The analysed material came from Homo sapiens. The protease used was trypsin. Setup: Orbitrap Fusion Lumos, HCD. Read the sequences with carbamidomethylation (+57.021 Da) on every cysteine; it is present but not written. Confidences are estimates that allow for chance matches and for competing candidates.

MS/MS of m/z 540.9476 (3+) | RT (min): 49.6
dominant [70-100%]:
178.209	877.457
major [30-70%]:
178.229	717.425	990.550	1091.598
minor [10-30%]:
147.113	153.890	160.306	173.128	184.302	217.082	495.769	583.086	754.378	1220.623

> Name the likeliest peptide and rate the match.
ISEAETLCTK(gg)NLK [95%]

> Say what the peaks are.
ion	m/z
y1	147.113
a2	173.128
int(SE)	217.082
y7²⁺	495.769
y5	717.425
y12²⁺	754.378
y6	877.457
y7	990.550
y8	1091.598
y9	1220.623